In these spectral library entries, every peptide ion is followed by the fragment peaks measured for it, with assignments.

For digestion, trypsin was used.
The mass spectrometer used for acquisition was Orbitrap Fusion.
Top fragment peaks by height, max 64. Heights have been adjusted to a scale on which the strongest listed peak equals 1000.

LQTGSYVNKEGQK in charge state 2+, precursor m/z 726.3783
mass = 129.103 | ab = 73 | ion = y1-H2O
mass = 130.086 | ab = 54 | ion = y1-NH3
mass = 131.117 | ab = 259
mass = 147.112 | ab = 70 | ion = y1
mass = 173.451 | ab = 126
mass = 207.054 | ab = 29
mass = 208.096 | ab = 42
mass = 212.607 | ab = 31
mass = 214.155 | ab = 51 | ion = a2
mass = 225.123 | ab = 279 | ion = b2-NH3
mass = 242.149 | ab = 798 | ion = b2
mass = 275.172 | ab = 38 | ion = y2
mass = 326.173 | ab = 59 | ion = b3-NH3
mass = 326.618 | ab = 37
mass = 332.193 | ab = 184 | ion = y3
mass = 339.130 | ab = 37
mass = 343.197 | ab = 133 | ion = b3
mass = 461.236 | ab = 133 | ion = y4
mass = 482.440 | ab = 46
mass = 555.282 | ab = 78 | ion = y10^2
mass = 587.328 | ab = 170
mass = 589.328 | ab = 69 | ion = y5
mass = 596.800 | ab = 100 | ion = y11-H2O^2
mass = 597.296 | ab = 130 | ion = y11-NH3^2
mass = 605.807 | ab = 485 | ion = y11^2
mass = 611.289 | ab = 48
mass = 611.790 | ab = 50
mass = 651.830 | ab = 47
mass = 652.318 | ab = 98
mass = 660.832 | ab = 170 | ion = y12-H2O^2
mass = 661.326 | ab = 284 | ion = y12-NH3^2
mass = 669.834 | ab = 187 | ion = y12^2
mass = 673.342 | ab = 66
mass = 686.335 | ab = 52
mass = 695.361 | ab = 46
mass = 700.350 | ab = 61
mass = 703.374 | ab = 350 | ion = y6
mass = 704.363 | ab = 84
mass = 708.365 | ab = 110
mass = 708.861 | ab = 330
mass = 717.373 | ab = 417 | ion = parent-H2O^2
mass = 802.443 | ab = 205 | ion = y7
mass = 879.418 | ab = 59
mass = 965.504 | ab = 166 | ion = y8
mass = 1052.540 | ab = 154 | ion = y9
mass = 1064.498 | ab = 55
mass = 1092.537 | ab = 45 | ion = y10-NH3
mass = 1102.546 | ab = 45 | ion = b10-H2O
mass = 1109.556 | ab = 393 | ion = y10
mass = 1120.576 | ab = 50
mass = 1192.604 | ab = 78 | ion = y11-H2O
mass = 1193.585 | ab = 64 | ion = y11-NH3
mass = 1210.605 | ab = 1000 | ion = y11
mass = 1305.630 | ab = 49 | ion = b12
Confidence: very strong, 99%

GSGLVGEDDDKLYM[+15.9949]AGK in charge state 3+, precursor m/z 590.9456
mass = 143.117 | ab = 60 | ion = int GL-CO
mass = 145.060 | ab = 38 | ion = b2
mass = 147.113 | ab = 25 | ion = y1
mass = 159.076 | ab = 25 | ion = int GE-CO
mass = 171.112 | ab = 29 | ion = int GL
mass = 173.449 | ab = 51
mass = 184.071 | ab = 164 | ion = b3-H2O
mass = 185.164 | ab = 24
mass = 187.071 | ab = 30 | ion = int GE
mass = 202.082 | ab = 31 | ion = b3
mass = 204.134 | ab = 63 | ion = y2
mass = 213.123 | ab = 19
mass = 225.159 | ab = 22
mass = 258.144 | ab = 29 | ion = y3-NH3
mass = 269.161 | ab = 80
mass = 270.145 | ab = 29
mass = 275.171 | ab = 70 | ion = y3
mass = 287.171 | ab = 260 | ion = a4
mass = 297.155 | ab = 37 | ion = b4-H2O
mass = 315.166 | ab = 142 | ion = b4
mass = 358.209 | ab = 24 | ion = y4-CH4SO
mass = 368.229 | ab = 39
mass = 369.215 | ab = 29
mass = 386.240 | ab = 90 | ion = a5
mass = 396.224 | ab = 42 | ion = b5-H2O
mass = 414.234 | ab = 47 | ion = b5
mass = 422.207 | ab = 43 | ion = y4
mass = 471.241 | ab = 49 | ion = y8^2
mass = 521.269 | ab = 32 | ion = y5-CH4SO
mass = 528.754 | ab = 32 | ion = y9^2
mass = 532.148 | ab = 19
mass = 538.788 | ab = 37
mass = 554.270 | ab = 23 | ion = y10-CH4SO^2
mass = 563.608 | ab = 27
mass = 563.945 | ab = 34
mass = 582.793 | ab = 35
mass = 584.941 | ab = 114 | ion = parent-H2O^3
mass = 585.273 | ab = 182 | ion = y5
mass = 586.268 | ab = 109 | ion = y10^2
mass = 631.219 | ab = 18
mass = 634.356 | ab = 30 | ion = y6-CH4SO
mass = 641.784 | ab = 28 | ion = y11-H2O^2
mass = 647.300 | ab = 253 | ion = y12-CH4SO^2
mass = 650.790 | ab = 74 | ion = y11^2
mass = 670.296 | ab = 37 | ion = y12-H2O^2
mass = 679.300 | ab = 1000 | ion = y12^2
mass = 687.829 | ab = 19
mass = 692.327 | ab = 21
mass = 696.834 | ab = 214 | ion = y13-CH4SO^2
mass = 698.350 | ab = 107 | ion = y6
mass = 719.829 | ab = 41 | ion = y13-H2O^2
mass = 728.833 | ab = 847 | ion = y13^2
mass = 762.450 | ab = 24 | ion = y7-CH4SO
mass = 773.332 | ab = 27
mass = 781.886 | ab = 57 | ion = y15-CH4SO^2
mass = 785.375 | ab = 55 | ion = y14^2
mass = 813.886 | ab = 179 | ion = y15^2
mass = 826.447 | ab = 47 | ion = y7
mass = 936.397 | ab = 19
mass = 941.472 | ab = 42 | ion = y8
mass = 1003.512 | ab = 21
mass = 1056.496 | ab = 30 | ion = y9
mass = 1171.524 | ab = 46 | ion = y10
mass = 1357.573 | ab = 29
Confidence: very strong, 99%

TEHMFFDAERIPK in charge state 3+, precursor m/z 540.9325
mass = 136.075 | ab = 195
mass = 140.070 | ab = 80
mass = 147.112 | ab = 151 | ion = y1
mass = 185.091 | ab = 75
mass = 193.107 | ab = 136
mass = 203.102 | ab = 438 | ion = a2
mass = 226.154 | ab = 146 | ion = y2-H2O
mass = 231.097 | ab = 221 | ion = b2
mass = 244.165 | ab = 416 | ion = y2
mass = 251.120 | ab = 154 | ion = int MF-CO
mass = 267.108 | ab = 79 | ion = int EH
mass = 269.106 | ab = 323 | ion = int HM
mass = 279.115 | ab = 68 | ion = int MF
mass = 350.145 | ab = 80 | ion = b3-H2O
mass = 357.218 | ab = 606 | ion = y6^2
mass = 368.155 | ab = 451 | ion = b3
mass = 383.170 | ab = 84
mass = 388.220 | ab = 76
mass = 398.160 | ab = 80
mass = 414.733 | ab = 77 | ion = y7^2
mass = 416.173 | ab = 93 | ion = int HMF
mass = 454.683 | ab = 91 | ion = b7^2
mass = 464.236 | ab = 1000 | ion = y11^3
mass = 470.271 | ab = 91 | ion = int AERI
mass = 471.200 | ab = 66 | ion = a4
mass = 488.264 | ab = 178 | ion = y8^2
mass = 499.197 | ab = 185 | ion = b4
mass = 501.247 | ab = 141
mass = 507.250 | ab = 72 | ion = y12^3
mass = 513.349 | ab = 113 | ion = y4
mass = 514.578 | ab = 64
mass = 517.728 | ab = 263
mass = 526.260 | ab = 90
mass = 531.818 | ab = 68
mass = 534.928 | ab = 164 | ion = parent-H2O^3
mass = 560.279 | ab = 70
mass = 561.801 | ab = 321 | ion = y9^2
mass = 574.271 | ab = 191
mass = 585.325 | ab = 86
mass = 589.329 | ab = 104
mass = 623.774 | ab = 74 | ion = b10-H2O^2
mass = 627.320 | ab = 490 | ion = y10^2
mass = 631.803 | ab = 81
mass = 632.305 | ab = 83
mass = 632.774 | ab = 507 | ion = b10^2
mass = 642.390 | ab = 208 | ion = y5
mass = 646.266 | ab = 169 | ion = b5
mass = 675.313 | ab = 76
mass = 678.271 | ab = 139
mass = 689.317 | ab = 236 | ion = b11^2
mass = 695.849 | ab = 822 | ion = y11^2
mass = 710.348 | ab = 92
mass = 713.425 | ab = 284 | ion = y6
mass = 746.846 | ab = 71
mass = 793.334 | ab = 71 | ion = b6
mass = 810.445 | ab = 72 | ion = y7-H2O
mass = 828.456 | ab = 351 | ion = y7
mass = 879.424 | ab = 97
mass = 897.395 | ab = 80
mass = 908.366 | ab = 151 | ion = b7
mass = 975.523 | ab = 260 | ion = y8
mass = 1010.467 | ab = 96
mass = 1122.588 | ab = 273 | ion = y9
mass = 1253.631 | ab = 107 | ion = y10
Confidence: very strong, 99%

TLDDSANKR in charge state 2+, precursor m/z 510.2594
mass = 101.071 | ab = 21
mass = 113.037 | ab = 13
mass = 129.102 | ab = 50
mass = 134.814 | ab = 15
mass = 143.118 | ab = 45
mass = 147.112 | ab = 18
mass = 151.340 | ab = 14
mass = 169.134 | ab = 20
mass = 173.448 | ab = 182
mass = 175.119 | ab = 78 | ion = y1
mass = 179.036 | ab = 61
mass = 187.144 | ab = 1000 | ion = a2
mass = 194.880 | ab = 16
mass = 215.139 | ab = 237 | ion = b2
mass = 251.149 | ab = 46
mass = 266.162 | ab = 38
mass = 284.172 | ab = 65
mass = 285.131 | ab = 26
mass = 303.213 | ab = 22 | ion = y2
mass = 330.165 | ab = 48 | ion = b3
mass = 345.680 | ab = 61 | ion = y6^2
mass = 364.235 | ab = 73
mass = 388.510 | ab = 22
mass = 403.193 | ab = 204 | ion = y7^2
mass = 456.752 | ab = 31
mass = 459.735 | ab = 155 | ion = y8^2
mass = 479.225 | ab = 33
mass = 481.581 | ab = 18
mass = 488.296 | ab = 51 | ion = y4
mass = 488.753 | ab = 24
mass = 492.241 | ab = 38
mass = 501.253 | ab = 80 | ion = parent-H2O^2
mass = 507.800 | ab = 21
mass = 575.326 | ab = 189 | ion = y5
mass = 673.326 | ab = 38 | ion = y6-NH3
mass = 690.351 | ab = 169 | ion = y6
mass = 787.377 | ab = 35
mass = 788.365 | ab = 58
mass = 805.377 | ab = 936 | ion = y7
Confidence: very strong, 99%

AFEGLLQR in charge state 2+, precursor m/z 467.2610
mass = 102.055 | ab = 23 | ion = imm E
mass = 120.081 | ab = 537 | ion = imm F
mass = 129.102 | ab = 19
mass = 175.119 | ab = 117 | ion = y1
mass = 187.071 | ab = 11 | ion = int EG
mass = 191.118 | ab = 990 | ion = a2
mass = 199.180 | ab = 13
mass = 219.113 | ab = 345 | ion = b2
mass = 221.104 | ab = 11
mass = 242.150 | ab = 23 | ion = int LQ
mass = 249.123 | ab = 72 | ion = int FE-CO
mass = 268.140 | ab = 10
mass = 277.118 | ab = 56 | ion = int FE
mass = 286.151 | ab = 56 | ion = y2-NH3
mass = 287.175 | ab = 10
mass = 300.155 | ab = 22 | ion = int EGL
mass = 303.178 | ab = 138 | ion = y2
mass = 334.140 | ab = 24 | ion = int FEG
mass = 348.156 | ab = 21 | ion = b3
mass = 357.711 | ab = 17
mass = 367.234 | ab = 20
mass = 395.229 | ab = 13
mass = 399.236 | ab = 31 | ion = y3-NH3
mass = 405.178 | ab = 17 | ion = b4
mass = 416.262 | ab = 229 | ion = y3
mass = 422.739 | ab = 11 | ion = y7-H2O^2
mass = 431.743 | ab = 23 | ion = y7^2
mass = 436.736 | ab = 15
mass = 490.266 | ab = 17
mass = 529.346 | ab = 86 | ion = y4
mass = 569.342 | ab = 18 | ion = y5-NH3
mass = 586.367 | ab = 760 | ion = y5
mass = 697.398 | ab = 122 | ion = y6-H2O
mass = 715.409 | ab = 1000 | ion = y6
mass = 862.475 | ab = 26 | ion = y7
Confidence: very strong, 99%

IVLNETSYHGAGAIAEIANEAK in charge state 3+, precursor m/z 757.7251
mass = 171.112 | ab = 102
mass = 173.423 | ab = 63
mass = 175.118 | ab = 85
mass = 185.164 | ab = 572 | ion = a2
mass = 200.139 | ab = 74 | ion = y2-H2O
mass = 201.087 | ab = 73 | ion = int AE
mass = 213.159 | ab = 372 | ion = b2
mass = 230.076 | ab = 442
mass = 233.130 | ab = 68
mass = 247.110 | ab = 103
mass = 314.171 | ab = 56 | ion = y6-H2O^2
mass = 329.145 | ab = 400
mass = 371.193 | ab = 80
mass = 383.156 | ab = 68
mass = 400.183 | ab = 310
mass = 488.281 | ab = 73
mass = 513.266 | ab = 82
mass = 532.273 | ab = 141 | ion = y5
mass = 583.794 | ab = 67
mass = 645.359 | ab = 136 | ion = y6
mass = 674.347 | ab = 426
mass = 676.349 | ab = 109 | ion = y14^2
mass = 773.413 | ab = 96
mass = 774.401 | ab = 190 | ion = y7
mass = 801.388 | ab = 94 | ion = y16^2
mass = 801.901 | ab = 73
mass = 829.394 | ab = 58
mass = 841.410 | ab = 70
mass = 845.428 | ab = 214 | ion = y8
mass = 851.921 | ab = 188 | ion = y17^2
mass = 887.455 | ab = 215
mass = 894.960 | ab = 67
mass = 895.448 | ab = 79
mass = 907.448 | ab = 69 | ion = y18-H2O^2
mass = 911.420 | ab = 65
mass = 915.093 | ab = 60
mass = 916.445 | ab = 188 | ion = y18^2
mass = 924.916 | ab = 109
mass = 930.422 | ab = 59
mass = 958.508 | ab = 69 | ion = y9
mass = 965.453 | ab = 63
mass = 973.463 | ab = 398 | ion = y19^2
mass = 976.128 | ab = 61
mass = 978.959 | ab = 56
mass = 997.526 | ab = 112
mass = 1002.484 | ab = 758
mass = 1006.442 | ab = 112
mass = 1006.958 | ab = 100
mass = 1021.007 | ab = 80 | ion = y20-H2O^2
mass = 1021.505 | ab = 118 | ion = y20-NH3^2
mass = 1030.008 | ab = 1000 | ion = y20^2
mass = 1060.537 | ab = 65
mass = 1061.526 | ab = 60
mass = 1079.541 | ab = 133 | ion = y21^2
mass = 1086.575 | ab = 73 | ion = y11
mass = 1101.497 | ab = 83
mass = 1115.568 | ab = 575
mass = 1117.559 | ab = 384
mass = 1157.609 | ab = 61 | ion = y12
mass = 1186.606 | ab = 584
mass = 1214.624 | ab = 206 | ion = y13
mass = 1230.640 | ab = 210
mass = 1351.698 | ab = 100 | ion = y14
mass = 1352.677 | ab = 59
Confidence: very strong, 99%